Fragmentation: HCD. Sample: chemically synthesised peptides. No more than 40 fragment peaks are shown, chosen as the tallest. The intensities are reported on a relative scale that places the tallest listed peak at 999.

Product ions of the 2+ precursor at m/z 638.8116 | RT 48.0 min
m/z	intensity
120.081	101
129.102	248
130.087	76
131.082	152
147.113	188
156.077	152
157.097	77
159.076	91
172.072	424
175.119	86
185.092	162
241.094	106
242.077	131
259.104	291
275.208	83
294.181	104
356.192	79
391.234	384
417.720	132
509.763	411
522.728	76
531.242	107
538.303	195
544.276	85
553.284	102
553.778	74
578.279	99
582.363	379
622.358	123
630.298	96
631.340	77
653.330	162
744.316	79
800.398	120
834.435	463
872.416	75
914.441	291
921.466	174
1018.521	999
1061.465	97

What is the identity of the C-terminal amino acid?
Lysine [K].

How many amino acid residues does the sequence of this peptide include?
Peptide length = 12 residues.

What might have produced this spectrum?
NGSPSPDFAEKK
Est. probability: 99%
Next best: n/a

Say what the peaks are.
immonium F = 120.081, y1-H2O = 129.102, y1-NH3 = 130.087, y1 = 147.113, internal SP-CO = 157.097, b2 = 172.072, internal SP = 185.092, b3-H2O = 241.094, b3-NH3 = 242.077, b3 = 259.104, y2 = 275.208, y7^2 = 417.720, y9^2 = 509.763, y10-H2O^2 = 544.276, y10^2 = 553.284, y5 = 622.358, prec-NH3^2 = 630.298, y7 = 834.435, y8 = 921.466, y9 = 1018.521

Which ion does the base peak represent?
At m/z 1018.521: y9, corresponding to the last 9 residues (PSPDFAEKK), charge 1+.